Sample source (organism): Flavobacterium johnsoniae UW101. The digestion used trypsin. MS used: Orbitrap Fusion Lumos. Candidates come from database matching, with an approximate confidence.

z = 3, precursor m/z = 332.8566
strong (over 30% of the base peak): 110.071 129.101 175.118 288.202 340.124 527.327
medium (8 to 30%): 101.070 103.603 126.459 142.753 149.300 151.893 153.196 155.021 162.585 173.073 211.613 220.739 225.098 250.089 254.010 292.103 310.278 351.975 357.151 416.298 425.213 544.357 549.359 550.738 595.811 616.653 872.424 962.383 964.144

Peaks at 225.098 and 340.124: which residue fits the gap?
Taking the difference yields 115.026, in agreement with aspartate (D), residue mass 115.027.

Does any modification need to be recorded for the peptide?
No, there is none to report.

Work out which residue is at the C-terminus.
Arginine (R)

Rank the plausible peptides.
HSDIQKLR (secure, 99%)

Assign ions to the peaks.
y1	175.12
y2	288.20
y3	416.30
y4	544.36
b2	225.10
b3	340.12
y4-NH3	527.33
immonium Q	101.07
immonium H	110.07

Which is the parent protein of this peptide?
Phage integrase family protein (Fjoh_2633, A5FGL3), residues 276 to 283 (shared; other genes: 1).

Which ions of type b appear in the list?
b2 and b3.

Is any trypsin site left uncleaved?
Missed cleavages: 1; C-terminal to K6.

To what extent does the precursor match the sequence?
The calculated m/z is 332.8577, so the error is -3.3 ppm.